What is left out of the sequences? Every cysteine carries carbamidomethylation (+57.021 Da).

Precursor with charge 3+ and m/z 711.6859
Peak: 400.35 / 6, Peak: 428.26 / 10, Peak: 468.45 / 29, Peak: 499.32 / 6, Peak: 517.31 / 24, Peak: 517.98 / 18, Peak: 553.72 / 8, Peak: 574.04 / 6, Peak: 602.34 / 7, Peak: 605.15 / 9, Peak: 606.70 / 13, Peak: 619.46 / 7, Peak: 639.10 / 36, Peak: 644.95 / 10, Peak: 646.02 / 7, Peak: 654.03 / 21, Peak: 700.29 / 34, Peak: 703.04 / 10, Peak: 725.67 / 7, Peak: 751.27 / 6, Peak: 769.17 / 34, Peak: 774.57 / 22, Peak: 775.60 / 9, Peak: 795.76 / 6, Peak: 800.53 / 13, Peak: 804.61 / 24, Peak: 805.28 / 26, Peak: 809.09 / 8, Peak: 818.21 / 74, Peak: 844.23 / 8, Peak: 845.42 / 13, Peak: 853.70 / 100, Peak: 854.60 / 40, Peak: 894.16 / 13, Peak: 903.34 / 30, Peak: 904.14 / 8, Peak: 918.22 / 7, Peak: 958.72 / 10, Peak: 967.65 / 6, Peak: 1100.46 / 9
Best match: LSQVASSQEGLPAAGPAS[Phospho]ARR (confidence 0.90)
PTMs: phosphorylation on S18; Chemical formula: C85H146N29O33P; Monoisotopic mass: 2132.0375 Da; Error: -0.8 ppm; Cleavages seen: 6 of 20; Order not shown by the fragments: L1-Q3, S7-G10, P12-R21
Annotation: y10++ 517.31, y11++ 574.04, y15++ 774.57, y16++ 818.21, y17++ 853.70, y18++ 903.34, b4 428.26, b5 499.32, b11 1100.46, y10-H3PO4++ 468.45, y15-H3PO4++ 725.67, y16-H3PO4++ 769.17, y16-H2O++ 809.09, y17-H3PO4++ 804.61, y18-H2O++ 894.16, y19-H3PO4++ 918.22, a4 400.35

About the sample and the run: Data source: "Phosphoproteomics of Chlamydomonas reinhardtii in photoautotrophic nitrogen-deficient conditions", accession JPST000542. Recorded for this sample: organism: Chlamydomonas reinhardtii; material: cells; genotype: tar1-1 mutant; medium: photoautotrophic, nitrogen-deficient, air with 5% CO2. The sample was digested using trypsin. Source instrument: LTQ Orbitrap. Fragments were measured at unit resolution, so match them within 0.5 m/z.